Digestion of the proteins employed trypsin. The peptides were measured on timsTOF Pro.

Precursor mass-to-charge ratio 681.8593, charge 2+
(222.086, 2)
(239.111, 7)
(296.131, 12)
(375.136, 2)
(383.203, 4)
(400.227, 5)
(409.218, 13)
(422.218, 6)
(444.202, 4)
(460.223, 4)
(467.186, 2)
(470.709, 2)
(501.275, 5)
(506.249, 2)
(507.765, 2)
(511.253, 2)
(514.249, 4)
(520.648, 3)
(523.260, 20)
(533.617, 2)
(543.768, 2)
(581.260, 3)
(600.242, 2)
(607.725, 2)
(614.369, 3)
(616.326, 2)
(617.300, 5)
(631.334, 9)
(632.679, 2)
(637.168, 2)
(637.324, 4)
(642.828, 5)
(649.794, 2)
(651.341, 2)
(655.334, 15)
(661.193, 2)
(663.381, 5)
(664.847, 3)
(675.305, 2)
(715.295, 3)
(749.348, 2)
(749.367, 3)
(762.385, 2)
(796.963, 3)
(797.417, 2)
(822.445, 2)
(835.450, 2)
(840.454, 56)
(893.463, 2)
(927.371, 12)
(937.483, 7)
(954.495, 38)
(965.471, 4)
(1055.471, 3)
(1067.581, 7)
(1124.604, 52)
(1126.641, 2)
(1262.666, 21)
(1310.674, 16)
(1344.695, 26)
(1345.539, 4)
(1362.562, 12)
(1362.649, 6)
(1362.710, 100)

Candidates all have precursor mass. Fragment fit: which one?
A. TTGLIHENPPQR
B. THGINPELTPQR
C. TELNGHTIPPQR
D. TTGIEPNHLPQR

THGINPELTPQR, option B.

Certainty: near certain, 99%
Fragment ions: 400.227 (y3); 501.275 (y4); 840.454 (y7); 954.495 (y8); 1067.581 (y9); 1124.604 (y10); 631.334 (y11++); 239.111 (b2); 296.131 (b3); 409.218 (b4); 523.260 (b5); 749.348 (b7); 383.203 (y3-NH3); 822.445 (y7-H2O); 1362.710 (precursor)